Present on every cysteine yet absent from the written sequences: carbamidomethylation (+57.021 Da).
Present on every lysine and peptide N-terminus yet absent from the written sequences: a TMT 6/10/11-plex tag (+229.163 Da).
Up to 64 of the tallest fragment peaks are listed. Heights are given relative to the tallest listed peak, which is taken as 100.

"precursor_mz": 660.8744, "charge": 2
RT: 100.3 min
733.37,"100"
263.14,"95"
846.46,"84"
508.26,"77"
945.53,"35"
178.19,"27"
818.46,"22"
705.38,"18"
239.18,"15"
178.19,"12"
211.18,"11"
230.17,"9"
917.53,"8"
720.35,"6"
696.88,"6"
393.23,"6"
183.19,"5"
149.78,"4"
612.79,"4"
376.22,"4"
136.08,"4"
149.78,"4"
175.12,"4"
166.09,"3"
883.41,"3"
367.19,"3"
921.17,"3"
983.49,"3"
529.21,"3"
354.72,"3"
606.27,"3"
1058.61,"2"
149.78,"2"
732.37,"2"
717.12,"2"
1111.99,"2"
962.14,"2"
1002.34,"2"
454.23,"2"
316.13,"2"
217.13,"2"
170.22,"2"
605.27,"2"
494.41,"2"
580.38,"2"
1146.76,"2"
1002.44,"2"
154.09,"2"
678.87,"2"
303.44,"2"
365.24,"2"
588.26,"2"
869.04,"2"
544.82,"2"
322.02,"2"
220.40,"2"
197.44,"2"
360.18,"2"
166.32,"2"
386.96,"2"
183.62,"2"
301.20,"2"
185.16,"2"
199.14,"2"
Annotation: y1 at 166.09; y2 at 263.14; y3 at 376.22; b1 at 393.23; b2 at 508.26; b5 at 733.37; b6 at 846.46; b7 at 945.53; b8 at 1058.61; a1 at 365.24; a5 at 705.38; a6 at 818.46; a7 at 917.53; immonium Y at 136.08; cleaved tag at 230.17
Assignment: YDPGALVIPF
P(correct): 0.99
Alternatives: nothing close
Mods: only the fixed ones; Calculated mass: 1319.7328 Da; Precursor mass error: +1.1 ppm; Share of listed intensity explained: 72%; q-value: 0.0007; Protein: Obg-like ATPase 1 (OLA1, Q9NTK5); Taxon: Homo sapiens; Observed mass: 1319.734 Da; Cleavage: one end was not made by the enzyme

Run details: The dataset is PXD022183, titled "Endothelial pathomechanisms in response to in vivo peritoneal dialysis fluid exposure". This sample is of Homo sapiens origin. The digest was prepared with trypsin. Fragmentation: HCD; instrument: Q Exactive.